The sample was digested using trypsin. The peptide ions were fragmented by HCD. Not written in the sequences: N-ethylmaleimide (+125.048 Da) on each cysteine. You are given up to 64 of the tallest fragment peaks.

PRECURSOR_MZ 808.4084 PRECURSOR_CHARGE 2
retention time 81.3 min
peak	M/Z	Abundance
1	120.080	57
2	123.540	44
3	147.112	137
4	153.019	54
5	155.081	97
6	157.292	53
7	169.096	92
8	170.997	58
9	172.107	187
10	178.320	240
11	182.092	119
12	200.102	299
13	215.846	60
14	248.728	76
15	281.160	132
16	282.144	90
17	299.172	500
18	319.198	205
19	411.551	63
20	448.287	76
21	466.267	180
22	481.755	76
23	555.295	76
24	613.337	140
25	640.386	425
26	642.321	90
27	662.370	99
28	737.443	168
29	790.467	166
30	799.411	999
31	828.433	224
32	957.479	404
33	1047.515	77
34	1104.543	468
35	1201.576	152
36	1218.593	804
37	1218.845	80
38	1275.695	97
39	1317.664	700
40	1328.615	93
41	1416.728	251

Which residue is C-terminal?
Lysine, i.e. K.

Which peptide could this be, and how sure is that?
  QAVVNFENTFFATK | secure

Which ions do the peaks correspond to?
147.112 [y1], 319.198 [y3], 466.267 [y4], 613.337 [y5], 828.433 [y7], 957.479 [y8], 1104.543 [y9], 1218.593 [y10], 1317.664 [y11], 1416.728 [y12], 200.102 [b2], 299.172 [b3], 1201.576 [y10-NH3], 182.092 [b2-H2O], 281.160 [b3-H2O], 282.144 [b3-NH3], 642.321 [b6-NH3], 172.107 [a2], 799.411 [parent-H2O(2+)], 120.080 [imm. F]